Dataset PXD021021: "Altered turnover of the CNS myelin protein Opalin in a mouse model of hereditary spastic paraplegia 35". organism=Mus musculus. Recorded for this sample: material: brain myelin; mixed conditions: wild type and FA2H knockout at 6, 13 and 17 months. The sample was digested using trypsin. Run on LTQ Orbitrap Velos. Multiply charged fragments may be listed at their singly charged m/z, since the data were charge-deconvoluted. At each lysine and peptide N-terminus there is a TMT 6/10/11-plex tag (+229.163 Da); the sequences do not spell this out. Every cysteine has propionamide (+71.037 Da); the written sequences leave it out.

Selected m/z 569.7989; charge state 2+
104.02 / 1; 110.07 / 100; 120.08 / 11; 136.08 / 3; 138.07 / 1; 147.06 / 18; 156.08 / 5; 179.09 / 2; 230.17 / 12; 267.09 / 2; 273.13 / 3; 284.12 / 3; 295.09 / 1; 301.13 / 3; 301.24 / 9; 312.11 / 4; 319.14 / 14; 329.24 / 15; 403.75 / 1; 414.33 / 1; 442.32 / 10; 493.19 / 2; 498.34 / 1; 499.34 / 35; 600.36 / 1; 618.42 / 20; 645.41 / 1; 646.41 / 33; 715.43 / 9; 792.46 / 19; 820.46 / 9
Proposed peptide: VLGFCHY
Probability correct: 0.95
Molecular formula: C51[13C]4H80N11[15N]O12S; Precursor mass error: -1.0 ppm; Share of listed intensity explained: 87%; Species: Mus musculus; Observed mass: 1137.583 Da; Peptide ends: one end was not made by the enzyme
What each peak is: 319.14 = y2, 493.19 = y3, 329.24 = b1, 442.32 = b2, 499.34 = b3, 646.41 = b4, 820.46 = b5, 301.13 = y2-H2O, 301.24 = a1, 414.33 = a2, 618.42 = a4, 792.46 = a5, 284.12 = internal CH-CO, 312.11 = internal CH, 110.07 = H immonium, 120.08 = F immonium, 136.08 = Y immonium, 230.17 = intact tag